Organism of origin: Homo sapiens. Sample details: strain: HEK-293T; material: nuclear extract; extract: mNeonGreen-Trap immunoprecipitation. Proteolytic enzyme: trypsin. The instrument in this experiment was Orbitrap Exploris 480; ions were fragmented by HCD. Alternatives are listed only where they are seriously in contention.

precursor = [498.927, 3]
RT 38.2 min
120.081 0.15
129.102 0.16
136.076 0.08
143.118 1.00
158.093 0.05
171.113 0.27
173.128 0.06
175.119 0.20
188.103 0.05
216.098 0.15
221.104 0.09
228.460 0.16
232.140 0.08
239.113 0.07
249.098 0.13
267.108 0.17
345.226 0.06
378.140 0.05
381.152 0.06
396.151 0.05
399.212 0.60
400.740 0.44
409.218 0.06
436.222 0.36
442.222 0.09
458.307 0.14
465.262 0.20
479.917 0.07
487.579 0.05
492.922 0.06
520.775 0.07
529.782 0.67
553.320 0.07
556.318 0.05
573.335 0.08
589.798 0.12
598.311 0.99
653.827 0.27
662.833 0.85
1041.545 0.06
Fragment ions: 175.119 [y1 +R], 232.140 [y2 +G], 345.226 [y3 +L], 458.307 [y4 +L], 573.335 [y5 +D], 400.740 [y7^2+ +AR], 465.262 [y8^2+ +E], 529.782 [y9^2+ +E], 598.311 [y10^2+ +H], 399.212 [y10^3+], 662.833 [y11^2+ +E], 442.222 [y11^3+], 479.917 [y12^3+ +L], 171.113 [b2 +GL], 158.093 [y1-NH3], 520.775 [y9-H2O^2+], 589.798 [y10-NH3^2+], 653.827 [y11-H2O^2+], 143.118 [a2], 492.922 [precursor-H2O^3+], 239.113 [internal EH-CO], 249.098 [internal EH-H2O], 267.108 [internal EH], 378.140 [internal EHE-H2O], 396.151 [internal EHE]
Plausible peptides:
* GLEHEEARDLLGR [secure, 99%]
Modified residues: none
Chemical formula: C62H103N21O22
Intensity explained: 81%
Backbone bonds with an ion: 11 of 12
Protein's organism: Homo sapiens
Stretches of unproven order: A7-R8